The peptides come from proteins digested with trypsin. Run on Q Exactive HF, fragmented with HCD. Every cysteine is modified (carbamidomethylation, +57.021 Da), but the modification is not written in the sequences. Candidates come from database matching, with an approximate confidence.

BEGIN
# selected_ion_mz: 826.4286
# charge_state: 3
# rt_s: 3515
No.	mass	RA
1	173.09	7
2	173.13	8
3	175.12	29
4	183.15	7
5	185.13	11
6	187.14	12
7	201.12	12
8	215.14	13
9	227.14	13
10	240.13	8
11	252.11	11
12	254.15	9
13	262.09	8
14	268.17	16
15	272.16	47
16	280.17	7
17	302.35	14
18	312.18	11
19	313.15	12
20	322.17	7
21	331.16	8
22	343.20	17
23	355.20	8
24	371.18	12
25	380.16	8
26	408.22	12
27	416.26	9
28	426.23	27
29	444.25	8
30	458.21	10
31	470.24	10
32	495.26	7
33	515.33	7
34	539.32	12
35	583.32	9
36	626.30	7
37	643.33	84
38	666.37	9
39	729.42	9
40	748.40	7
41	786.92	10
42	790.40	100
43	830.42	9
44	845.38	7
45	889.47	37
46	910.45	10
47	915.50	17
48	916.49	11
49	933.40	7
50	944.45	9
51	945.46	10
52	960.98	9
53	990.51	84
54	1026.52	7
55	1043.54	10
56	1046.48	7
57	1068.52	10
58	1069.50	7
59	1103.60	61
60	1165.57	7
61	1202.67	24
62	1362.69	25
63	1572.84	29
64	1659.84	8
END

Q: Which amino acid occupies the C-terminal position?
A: R = arginine.

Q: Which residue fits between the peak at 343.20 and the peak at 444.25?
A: The step is 101.05; threonine (T) has residue mass 101.05 and matches it.

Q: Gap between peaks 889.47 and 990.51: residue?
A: Difference 101.04, in line with threonine (T) (residue mass 101.05).

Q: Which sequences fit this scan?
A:
1) SAIATLTCSPLCVLTVFPYAHR (confidence 0.98)

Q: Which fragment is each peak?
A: 790.40 y6, 643.33 y5, 990.51 y8, 1103.60 y9, 272.16 b3, 889.47 y7, 175.12 y1, 1572.84 y13, 426.23 b5-H2O, 1362.69 y11, 1202.67 y10, 343.20 b4, 215.14 internal TL, 539.32 b6-H2O, 201.12 internal TV, 187.14 internal TL-CO, 371.18 internal PLC, 185.13 internal AI, 312.18 y2, 786.92 y13++, 470.24 internal PLCV, 910.45 y15++, 458.21 internal CSPL, 960.98 y16++, 254.15 b3-H2O, 173.13 internal TV-CO, 262.09 internal TC, 444.25 b5, 322.17 y5++, 173.09 internal AT

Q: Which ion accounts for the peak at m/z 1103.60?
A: m/z 1103.60: y9, the last 9 residues (LTVFPYAHR), charge 1+.

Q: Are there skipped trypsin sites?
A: No missed sites.